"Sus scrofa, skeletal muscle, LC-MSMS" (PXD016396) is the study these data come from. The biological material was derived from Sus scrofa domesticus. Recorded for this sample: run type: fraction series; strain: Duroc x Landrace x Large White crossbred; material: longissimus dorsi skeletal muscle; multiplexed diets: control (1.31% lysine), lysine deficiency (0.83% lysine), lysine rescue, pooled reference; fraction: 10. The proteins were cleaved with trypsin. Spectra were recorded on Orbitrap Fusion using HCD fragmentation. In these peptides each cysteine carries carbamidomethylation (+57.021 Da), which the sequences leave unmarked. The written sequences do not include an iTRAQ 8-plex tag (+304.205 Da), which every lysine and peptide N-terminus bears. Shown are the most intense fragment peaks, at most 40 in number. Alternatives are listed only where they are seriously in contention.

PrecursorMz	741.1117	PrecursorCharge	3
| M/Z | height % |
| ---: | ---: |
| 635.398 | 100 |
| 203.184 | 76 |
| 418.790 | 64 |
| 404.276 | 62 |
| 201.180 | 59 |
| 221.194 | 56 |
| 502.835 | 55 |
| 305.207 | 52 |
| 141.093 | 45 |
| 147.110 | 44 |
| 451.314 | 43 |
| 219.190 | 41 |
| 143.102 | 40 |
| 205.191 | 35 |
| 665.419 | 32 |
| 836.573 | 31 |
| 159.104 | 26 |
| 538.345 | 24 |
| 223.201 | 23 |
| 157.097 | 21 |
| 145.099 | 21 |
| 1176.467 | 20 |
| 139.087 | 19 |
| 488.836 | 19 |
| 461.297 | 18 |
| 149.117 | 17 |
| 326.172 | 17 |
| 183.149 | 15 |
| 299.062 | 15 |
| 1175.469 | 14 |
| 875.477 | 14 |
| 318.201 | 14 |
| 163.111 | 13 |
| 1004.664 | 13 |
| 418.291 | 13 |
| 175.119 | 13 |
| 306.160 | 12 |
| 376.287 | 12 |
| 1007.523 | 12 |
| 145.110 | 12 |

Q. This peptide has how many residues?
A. The peptide has 12 residues.

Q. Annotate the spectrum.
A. 305.21 (whole tag), 318.20 (y(3) 2+), 376.29 (a(1)), 404.28 (b(1)), 418.79 (b(2) 2+), 451.31 (y(1)), 502.84 (b(4) 2+), 538.35 (y(2)), 635.40 (y(3)), 665.42 (b(7) 2+), 836.57 (b(2)), 875.48 (y(5)-NH3), 1004.66 (b(4)), 1007.52 (y(6))

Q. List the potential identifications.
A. VKPAPIDQEPSK (confident, 99%)

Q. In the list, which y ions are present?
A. y1, y2, y3 and y6.